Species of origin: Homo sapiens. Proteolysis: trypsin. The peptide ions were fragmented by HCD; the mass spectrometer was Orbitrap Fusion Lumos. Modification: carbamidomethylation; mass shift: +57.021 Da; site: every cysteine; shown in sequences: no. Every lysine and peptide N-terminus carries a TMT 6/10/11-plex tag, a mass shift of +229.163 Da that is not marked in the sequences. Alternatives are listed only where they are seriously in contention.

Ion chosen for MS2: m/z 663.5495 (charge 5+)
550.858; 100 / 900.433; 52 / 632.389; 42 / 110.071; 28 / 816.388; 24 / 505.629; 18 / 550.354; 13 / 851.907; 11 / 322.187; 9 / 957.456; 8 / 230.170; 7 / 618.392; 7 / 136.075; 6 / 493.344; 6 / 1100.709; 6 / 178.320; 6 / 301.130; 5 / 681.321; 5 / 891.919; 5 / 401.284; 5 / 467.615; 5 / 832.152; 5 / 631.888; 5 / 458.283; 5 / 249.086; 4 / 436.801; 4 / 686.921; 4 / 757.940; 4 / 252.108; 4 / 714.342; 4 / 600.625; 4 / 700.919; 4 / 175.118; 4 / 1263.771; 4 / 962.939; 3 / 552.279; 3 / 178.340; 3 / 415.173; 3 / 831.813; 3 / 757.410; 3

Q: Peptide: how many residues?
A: A total of 22 residues.

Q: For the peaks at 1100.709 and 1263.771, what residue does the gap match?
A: gap=163.062; residue=tyrosine (Y); residue mass=163.063

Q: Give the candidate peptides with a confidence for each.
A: KLTALDYHNPAGFNCKDETEFR
How sure: 99%

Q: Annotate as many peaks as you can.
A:
mz,ion
550.86,b6++
900.43,y13++
632.39,b7++
110.07,immonium H
816.39,y11++
505.63,b9+++
851.91,y12++
322.19,y2
957.46,y14++
230.17,tag ion
136.08,immonium Y
493.34,b5++
1100.71,b6
301.13,int. YH
681.32,y5
891.92,y13-NH3++
401.28,b3++
467.62,b8+++
436.80,b4++
757.94,b9++
252.11,int. HN
714.34,y9++
600.63,y13+++
700.92,b8++
175.12,y1
1263.77,b7
552.28,y4
415.17,int. YHN

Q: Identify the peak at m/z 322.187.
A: The ion y2 gives the peak at m/z 322.187; it corresponds to the last 2 residues (FR), charge 1+.